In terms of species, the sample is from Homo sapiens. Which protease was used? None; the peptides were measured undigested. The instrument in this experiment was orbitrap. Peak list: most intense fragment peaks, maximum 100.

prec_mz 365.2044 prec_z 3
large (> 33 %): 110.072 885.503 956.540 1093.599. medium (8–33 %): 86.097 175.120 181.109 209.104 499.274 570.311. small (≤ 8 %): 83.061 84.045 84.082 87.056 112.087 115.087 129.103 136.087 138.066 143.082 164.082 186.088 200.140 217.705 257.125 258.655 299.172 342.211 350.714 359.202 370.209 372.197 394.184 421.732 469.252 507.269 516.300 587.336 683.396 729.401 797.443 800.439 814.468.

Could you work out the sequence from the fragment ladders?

The neutral mass is 1092.591 Da for the 3+ precursor at m/z 365.2044.

The y series is read from the C-terminus and starts from water plus a proton (19.018):
y1 175.120: +156.102 = R
y 516.300: +341.180 = residues not identified by this step
y 587.336: +71.036 = A
y 814.468: +227.132 = a mass that would fit A + R, or L/I + N, or Q + V
y 885.503: +71.035 = A
y 956.540: +71.037 = A
Remainder from the last y ion to MH+: 137.06 = H

Here is the b series, read from the N-terminus and starting from a proton (1.007):
b2 209.104: +208.097 = a mass that would fit A + H
b4 394.184: +185.080 = a mass that would fit A + N, or G + Q
b5 507.269: +113.085 = L/I

Across the two ladders, b 394.184 to the complement of y 814.468: 114.05 = N

Combined: HAANLA<gap 341.180>R. These steps give only the mass of each gap. L = Leu or Ile.

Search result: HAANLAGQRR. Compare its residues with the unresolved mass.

Gap 341.180 -> GQR (341.181)
The whole peptide comes to 1092.590 Da, against 1092.591 measured.

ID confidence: high, 99%
Ions assigned:
  175.120 y1
  516.300 y4
  258.655 y4++
  587.336 y5
  350.714 y6++
  814.468 y7
  885.503 y8
  956.540 y9
  209.104 b2
  394.184 b4
  507.269 b5
  499.274 y4-NH3
  570.311 y5-NH3
  683.396 y6-NH3
  797.443 y7-NH3
  181.109 a2
  359.202 parent-H2O+++
  1093.599 parent
  115.087 AA-CO internal
  143.082 AA internal
  186.088 AN internal
  257.125 AAN internal
  299.172 ANL internal
  370.209 AANL internal
  84.045 immonium Q-NH3
  86.097 immonium L/I
  87.056 immonium N
  110.072 immonium H
  112.087 immonium R-NH3